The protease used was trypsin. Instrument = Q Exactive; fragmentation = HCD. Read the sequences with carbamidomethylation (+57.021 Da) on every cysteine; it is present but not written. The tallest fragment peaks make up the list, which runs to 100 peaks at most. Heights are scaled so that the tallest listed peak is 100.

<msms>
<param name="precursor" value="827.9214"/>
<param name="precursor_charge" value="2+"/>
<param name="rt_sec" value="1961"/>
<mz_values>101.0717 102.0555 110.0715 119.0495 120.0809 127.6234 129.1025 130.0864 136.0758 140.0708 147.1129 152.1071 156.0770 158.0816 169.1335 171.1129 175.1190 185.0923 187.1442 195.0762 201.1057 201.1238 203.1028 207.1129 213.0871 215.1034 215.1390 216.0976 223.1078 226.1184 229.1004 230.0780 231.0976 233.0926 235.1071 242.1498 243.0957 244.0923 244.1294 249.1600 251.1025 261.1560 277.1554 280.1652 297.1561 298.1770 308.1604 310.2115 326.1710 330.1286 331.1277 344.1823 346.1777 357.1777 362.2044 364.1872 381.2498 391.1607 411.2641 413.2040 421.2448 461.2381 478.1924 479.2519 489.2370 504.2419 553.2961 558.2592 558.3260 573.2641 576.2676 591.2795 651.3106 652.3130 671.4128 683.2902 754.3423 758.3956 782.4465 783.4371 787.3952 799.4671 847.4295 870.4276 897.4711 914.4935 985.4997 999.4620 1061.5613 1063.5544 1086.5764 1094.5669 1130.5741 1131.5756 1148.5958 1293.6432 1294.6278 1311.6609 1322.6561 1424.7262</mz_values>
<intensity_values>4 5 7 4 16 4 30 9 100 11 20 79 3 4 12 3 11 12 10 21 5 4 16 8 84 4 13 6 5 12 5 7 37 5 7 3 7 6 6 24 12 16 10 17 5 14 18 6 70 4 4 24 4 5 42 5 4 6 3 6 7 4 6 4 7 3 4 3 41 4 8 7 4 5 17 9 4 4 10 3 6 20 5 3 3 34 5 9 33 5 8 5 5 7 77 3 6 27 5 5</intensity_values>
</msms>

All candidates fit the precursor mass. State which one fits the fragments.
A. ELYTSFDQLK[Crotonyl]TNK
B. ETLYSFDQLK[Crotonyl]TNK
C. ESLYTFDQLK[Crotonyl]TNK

B
Counting the matched b and y ions gives 10 for A, 13 for B and 9 for C.

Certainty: 0.99
Peak assignments: immonium Q 101.07, a1 102.06, immonium F 120.08, y1-H2O 129.10, y1-NH3 130.09, immonium Y 136.08, y1 147.11, internal-TL-CO 187.14, a2 203.10, internal-SF-CO 207.11, b2-H2O 213.09, internal-TL 215.14, internal-TN 216.10, internal-YS-CO 223.11, b2 231.10, internal-YS-H2O 233.09, internal-SF 235.11, internal-QL 242.15, internal-DQ 244.09, y2-NH3 244.13, internal-LY-CO 249.16, internal-YS 251.10, y2 261.16, internal-LY 277.16, internal-K[Crotonyl]T-H2O 280.17, internal-K[Crotonyl]T 298.18, internal-LK[Crotonyl] 310.21, b3-H2O 326.17, b3 344.18, internal-LYS-H2O 346.18, internal-DQL 357.18, y3 362.20, internal-LYS 364.19, internal-FDQ 391.16, internal-LK[Crotonyl]T 411.26, internal-SFDQ 478.19, b4-H2O 489.24, internal-FDQL 504.24, internal-DQLK[Crotonyl] 553.30, y4 558.33, b5-H2O 576.27, y5 671.41, y6-NH3 782.45, y6 799.47, y7-NH3 897.47, y7 914.49, y8 1061.56, y9-NH3 1131.58, y9 1148.60, b10 1293.64, y10-NH3 1294.63, y10 1311.66